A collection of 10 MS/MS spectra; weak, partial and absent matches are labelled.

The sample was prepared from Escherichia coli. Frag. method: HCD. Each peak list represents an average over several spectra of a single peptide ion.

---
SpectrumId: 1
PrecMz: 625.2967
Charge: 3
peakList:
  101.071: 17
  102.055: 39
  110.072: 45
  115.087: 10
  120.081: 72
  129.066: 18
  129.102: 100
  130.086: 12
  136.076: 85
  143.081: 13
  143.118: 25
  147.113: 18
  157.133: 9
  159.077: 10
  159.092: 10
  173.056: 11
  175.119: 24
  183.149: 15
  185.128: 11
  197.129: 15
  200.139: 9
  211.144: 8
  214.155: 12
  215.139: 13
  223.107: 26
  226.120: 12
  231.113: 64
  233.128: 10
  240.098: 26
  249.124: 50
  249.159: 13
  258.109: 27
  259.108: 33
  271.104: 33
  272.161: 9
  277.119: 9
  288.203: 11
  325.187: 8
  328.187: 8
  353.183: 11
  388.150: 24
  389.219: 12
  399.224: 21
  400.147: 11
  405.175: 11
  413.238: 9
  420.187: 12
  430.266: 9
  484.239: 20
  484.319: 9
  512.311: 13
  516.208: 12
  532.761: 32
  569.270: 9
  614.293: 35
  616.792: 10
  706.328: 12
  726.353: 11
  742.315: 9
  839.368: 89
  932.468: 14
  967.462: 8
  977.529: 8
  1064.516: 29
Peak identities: y7 at 839.368, immonium Y at 136.076, immonium F at 120.081, a2 at 249.124, immonium H at 110.072, a1 at 102.055, y10^2 at 614.293, b2-H2O at 259.108, y2 at 271.104, y9^2 at 532.761, y9 at 1064.516, internal EQ at 258.109, internal EQ-H2O at 240.098, b3-H2O at 388.150, y8^2 at 484.239, immonium Q at 101.071, b4-H2O at 516.208, internal YPK at 389.219, y7^2 at 420.187, internal PGWVEH at 706.328, y12-NH3^2 at 726.353, internal FEQ at 405.175, y3 at 400.147, immonium W at 159.092, y6 at 742.315, b2 at 277.119, internal PGWVE at 569.270, y8 at 967.462
Putative IDs:
1. EFEQIYPKPGWVEHD (99%)

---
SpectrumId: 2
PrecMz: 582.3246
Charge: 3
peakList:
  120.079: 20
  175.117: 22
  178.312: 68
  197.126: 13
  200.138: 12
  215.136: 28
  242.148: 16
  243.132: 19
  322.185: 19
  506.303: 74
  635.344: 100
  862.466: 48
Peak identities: y5 at 635.344, y4 at 506.303, y7 at 862.466, a2 at 215.136, y1 at 175.117, immonium F at 120.079, b2 at 243.132, y2 at 322.185, internal LQ at 242.148
Putative IDs:
1. EILQTQGLNIEALFR (90%)

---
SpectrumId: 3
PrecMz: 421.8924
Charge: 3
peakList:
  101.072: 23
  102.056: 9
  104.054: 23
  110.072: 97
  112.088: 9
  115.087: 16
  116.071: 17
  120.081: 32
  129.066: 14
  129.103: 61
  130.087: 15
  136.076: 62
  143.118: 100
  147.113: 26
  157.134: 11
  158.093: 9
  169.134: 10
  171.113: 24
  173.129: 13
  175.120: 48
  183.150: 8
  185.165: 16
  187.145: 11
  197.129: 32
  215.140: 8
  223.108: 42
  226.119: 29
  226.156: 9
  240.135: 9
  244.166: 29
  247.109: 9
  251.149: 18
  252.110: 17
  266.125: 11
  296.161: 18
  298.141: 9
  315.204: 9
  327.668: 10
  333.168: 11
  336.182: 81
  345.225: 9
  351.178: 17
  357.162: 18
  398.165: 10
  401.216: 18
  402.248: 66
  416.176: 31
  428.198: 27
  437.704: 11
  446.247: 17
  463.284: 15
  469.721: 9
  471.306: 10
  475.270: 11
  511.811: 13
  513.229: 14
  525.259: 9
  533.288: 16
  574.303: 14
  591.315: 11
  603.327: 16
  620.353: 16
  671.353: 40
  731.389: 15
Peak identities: immonium H at 110.072, y4 at 402.248, y1 at 175.120, a2 at 197.129, immonium Q at 101.072, immonium M at 104.054, y5 at 533.288, b5 at 603.327, b6 at 731.389, b4 at 475.270, y3 at 345.225, y1-NH3 at 158.093, immonium R-NH3 at 112.088
Putative IDs:
1. E(-18.01)IIHQQMGGLR (99%)

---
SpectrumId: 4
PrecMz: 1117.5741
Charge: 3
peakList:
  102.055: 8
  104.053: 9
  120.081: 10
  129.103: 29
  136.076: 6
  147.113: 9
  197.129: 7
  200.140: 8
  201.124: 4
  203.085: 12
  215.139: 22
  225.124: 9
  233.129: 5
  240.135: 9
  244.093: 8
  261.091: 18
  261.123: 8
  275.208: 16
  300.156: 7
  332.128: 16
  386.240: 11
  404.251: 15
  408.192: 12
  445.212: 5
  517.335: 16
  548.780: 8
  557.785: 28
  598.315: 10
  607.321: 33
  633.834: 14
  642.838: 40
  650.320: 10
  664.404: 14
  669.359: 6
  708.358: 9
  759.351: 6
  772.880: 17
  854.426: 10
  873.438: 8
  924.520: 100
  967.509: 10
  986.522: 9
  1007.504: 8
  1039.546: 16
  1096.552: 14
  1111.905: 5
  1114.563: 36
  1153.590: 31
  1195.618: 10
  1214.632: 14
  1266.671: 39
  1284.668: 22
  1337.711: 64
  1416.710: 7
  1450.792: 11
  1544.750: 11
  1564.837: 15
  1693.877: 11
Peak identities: y7 at 924.520, y11 at 1337.711, b12^2 at 642.838, y10 at 1266.671, b10 at 1114.563, b11^2 at 607.321, y9 at 1153.590, y1-H2O at 129.103, b10^2 at 557.785, b12 at 1284.668, a2 at 215.139, internal ME at 261.091, b14^2 at 772.880, internal AME at 332.128, y2 at 275.208, y4 at 517.335, y8 at 1039.546, y13 at 1564.837, y3 at 404.251, y10^2 at 633.834, b10-H2O at 1096.552, y5 at 664.404, internal PYF at 408.192, internal AM at 203.085, y12 at 1450.792, y3-H2O at 386.240, b14 at 1544.750, y14 at 1693.877, b8-H2O at 854.426, b11-H2O at 1195.618, b9-H2O at 967.509, b11-H2O^2 at 598.315, internal PYFIE at 650.320, immonium F at 120.081, b2-H2O at 225.124, immonium M at 104.053, y1 at 147.113, b13^2 at 708.358, b18^2 at 1007.504, a1 at 102.055, internal PY at 261.123, internal EN at 244.093, b10-H2O^2 at 548.780, b3 at 300.156, y11^2 at 669.359, b7 at 759.351, immonium Y at 136.076, precursor-NH3^3 at 1111.905, internal AMEL at 445.212, internal PY-CO at 233.129
Putative IDs:
1. ELGTKDDLLEVAMELENIALNDPYFIEKK (99%)

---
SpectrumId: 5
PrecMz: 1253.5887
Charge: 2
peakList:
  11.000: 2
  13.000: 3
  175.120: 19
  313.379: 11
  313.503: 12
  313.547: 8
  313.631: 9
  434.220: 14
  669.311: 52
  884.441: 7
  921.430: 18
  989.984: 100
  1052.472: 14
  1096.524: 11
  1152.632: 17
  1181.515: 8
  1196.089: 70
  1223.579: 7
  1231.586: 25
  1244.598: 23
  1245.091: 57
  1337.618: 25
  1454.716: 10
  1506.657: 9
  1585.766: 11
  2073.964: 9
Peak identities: y18^2 at 989.984, y22^2 at 1196.089, precursor-NH3^2 at 1245.091, y11^2 at 669.311, y11 at 1337.618, precursor-H2O^2 at 1244.598, y1 at 175.120, y8 at 921.430, y3 at 434.220, y9 at 1052.472, b15 at 1585.766, b14 at 1454.716, y13-NH3 at 1506.657, y10 at 1181.515, b9 at 884.441
Putative IDs:
1. DVTPDATLAVADREMPGFGEQMR (90%)

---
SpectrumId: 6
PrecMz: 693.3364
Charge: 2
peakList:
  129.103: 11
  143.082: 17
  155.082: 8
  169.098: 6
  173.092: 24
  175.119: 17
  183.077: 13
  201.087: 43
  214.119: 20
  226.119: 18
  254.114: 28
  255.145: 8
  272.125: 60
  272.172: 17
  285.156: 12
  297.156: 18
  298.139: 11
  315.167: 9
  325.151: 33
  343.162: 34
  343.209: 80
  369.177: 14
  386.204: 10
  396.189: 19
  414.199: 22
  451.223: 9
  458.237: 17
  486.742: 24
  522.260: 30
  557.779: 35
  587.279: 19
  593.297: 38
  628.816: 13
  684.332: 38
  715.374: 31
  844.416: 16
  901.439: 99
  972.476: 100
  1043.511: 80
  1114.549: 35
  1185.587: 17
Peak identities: y9 at 972.476, y8 at 901.439, y3 at 343.209, y10 at 1043.511, b3 at 272.125, b2 at 201.087, precursor-H2O^2 at 684.332, y12^2 at 593.297, y11^2 at 557.779, y11 at 1114.549, b4 at 343.162, b4-H2O at 325.151, y6 at 715.374, y10^2 at 522.260, b3-H2O at 254.114, a2 at 173.092, y9^2 at 486.742, b5 at 414.199, internal AAA at 214.119, y5 at 587.279, b5-H2O at 396.189, y4 at 458.237, internal AA at 143.082, y2 at 272.172, y12 at 1185.587, y1 at 175.119, y7 at 844.416, y13^2 at 628.816, b2-H2O at 183.077, internal AAAA at 285.156, a5 at 386.204, y8^2 at 451.223, a4 at 315.167, y2-NH3 at 255.145, internal AP at 169.098
Putative IDs:
1. EAAAAAGEKEDAPR (99%)

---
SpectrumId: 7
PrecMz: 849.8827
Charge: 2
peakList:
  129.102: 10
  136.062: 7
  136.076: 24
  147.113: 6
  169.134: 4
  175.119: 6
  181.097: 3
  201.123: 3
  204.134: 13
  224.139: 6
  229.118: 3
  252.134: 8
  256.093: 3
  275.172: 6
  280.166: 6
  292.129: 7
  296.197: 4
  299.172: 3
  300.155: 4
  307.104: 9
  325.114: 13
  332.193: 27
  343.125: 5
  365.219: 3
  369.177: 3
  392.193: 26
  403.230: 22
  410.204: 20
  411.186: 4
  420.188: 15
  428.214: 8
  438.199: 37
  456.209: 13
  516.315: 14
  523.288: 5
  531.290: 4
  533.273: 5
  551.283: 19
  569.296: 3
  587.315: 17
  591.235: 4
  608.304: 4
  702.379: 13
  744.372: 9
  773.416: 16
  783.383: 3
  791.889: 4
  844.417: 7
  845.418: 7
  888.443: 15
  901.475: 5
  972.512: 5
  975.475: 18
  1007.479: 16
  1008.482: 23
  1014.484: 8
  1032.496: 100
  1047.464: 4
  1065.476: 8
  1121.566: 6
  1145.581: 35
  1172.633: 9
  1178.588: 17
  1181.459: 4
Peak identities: y12 at 1032.496, y13 at 1145.581, y4 at 332.193, y5 at 403.230, y11 at 975.475, y9 at 773.416, y10 at 888.443, y6 at 516.315, y8 at 702.379, b5-H3PO4 at 456.209, y2 at 204.134, y1-H2O at 129.102, y12-H2O at 1014.484, y3 at 275.172, y1 at 147.113, b4-H3PO4 at 343.125, internal GEL at 300.155, internal SL at 201.123, b6-H3PO4 at 569.296, b3-H3PO4 at 256.093
Putative IDs:
1. EGS(+79.97)SLLGSDAGELAGAGK (55%)
2. EGSS(+79.97)LLGSDAGELAGAGK (40%)
The peaks do not settle the modification site.

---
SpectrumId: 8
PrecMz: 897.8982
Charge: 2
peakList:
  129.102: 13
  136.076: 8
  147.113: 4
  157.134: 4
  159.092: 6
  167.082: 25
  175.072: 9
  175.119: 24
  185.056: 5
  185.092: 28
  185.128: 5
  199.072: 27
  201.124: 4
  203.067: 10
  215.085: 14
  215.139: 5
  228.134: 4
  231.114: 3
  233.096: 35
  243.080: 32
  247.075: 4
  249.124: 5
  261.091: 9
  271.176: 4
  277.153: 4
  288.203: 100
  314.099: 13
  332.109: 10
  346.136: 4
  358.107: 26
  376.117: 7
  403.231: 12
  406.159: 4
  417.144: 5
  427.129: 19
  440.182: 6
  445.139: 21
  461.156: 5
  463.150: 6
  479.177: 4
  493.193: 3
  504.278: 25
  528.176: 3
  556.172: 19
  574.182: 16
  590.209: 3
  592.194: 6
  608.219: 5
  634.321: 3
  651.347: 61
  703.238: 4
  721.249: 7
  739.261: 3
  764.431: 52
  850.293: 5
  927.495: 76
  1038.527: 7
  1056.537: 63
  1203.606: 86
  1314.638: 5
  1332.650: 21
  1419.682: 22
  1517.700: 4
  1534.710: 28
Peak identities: y2 at 288.203, y9 at 1203.606, y7 at 927.495, y8 at 1056.537, y5 at 651.347, y6 at 764.431, a2 at 233.096, b2-H2O at 243.080, y12 at 1534.710, b3-H2O at 358.107, y4 at 504.278, y1 at 175.119, y11 at 1419.682, y10 at 1332.650, b4-H2O at 445.139, b5-H2O at 574.182, internal DSE-H2O at 314.099, y3 at 403.231, internal DSE at 332.109, internal DS at 203.067, internal DS-CO at 175.072, b2 at 261.091, immonium Y at 136.076, b6-H2O at 721.249, b3 at 376.117, y8-H2O at 1038.527, b5 at 592.194, internal FEY at 440.182, b4 at 463.150, internal DS-H2O at 185.056, b7-H2O at 850.293, internal FT at 249.124, y10-H2O at 1314.638, internal MD at 247.075, internal EFE at 406.159, y2-NH3 at 271.176, internal DSEF at 479.177, internal YL at 277.153, internal SEFE at 493.193, b6 at 739.261, internal FT-H2O at 231.114, y5-NH3 at 634.321
Putative IDs:
1. EMDSEFEYLFTDLR (99%)

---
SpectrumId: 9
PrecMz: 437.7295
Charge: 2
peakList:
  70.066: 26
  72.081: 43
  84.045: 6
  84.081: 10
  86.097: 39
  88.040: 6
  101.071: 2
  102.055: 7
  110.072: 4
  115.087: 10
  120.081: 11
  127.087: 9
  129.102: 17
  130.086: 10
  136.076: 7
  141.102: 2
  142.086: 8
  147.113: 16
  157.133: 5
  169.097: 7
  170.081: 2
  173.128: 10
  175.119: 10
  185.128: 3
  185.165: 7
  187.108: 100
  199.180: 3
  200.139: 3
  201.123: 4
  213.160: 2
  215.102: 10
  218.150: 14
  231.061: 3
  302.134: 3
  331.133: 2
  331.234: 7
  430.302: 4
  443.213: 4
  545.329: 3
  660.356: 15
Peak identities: a2 at 187.108, immonium V at 72.081, immonium L/I at 86.097, y1-H2O at 129.102, y1 at 147.113, y6 at 660.356, y2 at 218.150, b2 at 215.102, immonium K-NH3 at 84.081, y1-NH3 at 130.086, y3 at 331.234, internal VL-CO at 185.165, a1 at 88.040, internal LA-CO at 157.133, y4 at 430.302, internal DDVL at 443.213, y2-NH3 at 201.123, y5 at 545.329, internal DD at 231.061, y2-H2O at 200.139, a3 at 302.134, internal LA at 185.128, internal VL at 213.160
Putative IDs:
1. DVDDVLAK (99%)

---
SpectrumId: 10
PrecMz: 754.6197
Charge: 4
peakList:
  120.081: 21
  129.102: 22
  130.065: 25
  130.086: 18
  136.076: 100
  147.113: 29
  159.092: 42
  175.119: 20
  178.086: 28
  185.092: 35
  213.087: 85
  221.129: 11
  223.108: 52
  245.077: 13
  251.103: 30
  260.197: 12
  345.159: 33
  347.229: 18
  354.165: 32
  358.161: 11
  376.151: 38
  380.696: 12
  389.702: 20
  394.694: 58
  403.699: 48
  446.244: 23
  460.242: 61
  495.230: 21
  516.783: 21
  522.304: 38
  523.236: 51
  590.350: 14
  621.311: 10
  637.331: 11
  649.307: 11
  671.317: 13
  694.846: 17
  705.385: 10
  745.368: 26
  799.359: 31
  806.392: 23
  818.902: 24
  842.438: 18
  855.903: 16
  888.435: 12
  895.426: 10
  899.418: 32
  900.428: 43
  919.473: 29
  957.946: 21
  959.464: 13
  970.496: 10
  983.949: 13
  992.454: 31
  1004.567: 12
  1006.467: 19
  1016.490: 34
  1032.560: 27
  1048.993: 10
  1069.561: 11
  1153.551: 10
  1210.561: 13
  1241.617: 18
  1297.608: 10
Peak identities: immonium Y at 136.076, b8^2 at 460.242, b7-H2O^2 at 394.694, b4 at 523.236, b7^2 at 403.699, immonium W at 159.092, y4 at 522.304, internal PS at 185.092, y9 at 1016.490, b6-H2O^2 at 345.159, b6^2 at 354.165, y17^2 at 899.418, y15^2 at 799.359, y18^2 at 992.454, b8 at 919.473, b9 at 1032.560, b7 at 806.392, b9^2 at 516.783, y1 at 175.119, y16^2 at 855.903, y8 at 959.464, y18-NH3^2 at 983.949, y7 at 888.435, a9 at 1004.567, y12^2 at 649.307, y5 at 637.331, y10 at 1153.551, y19^2 at 1048.993, y12 at 1297.608
Putative IDs:
1. DRNHPSVIIWSLGNESGHGANHDALYR (99%)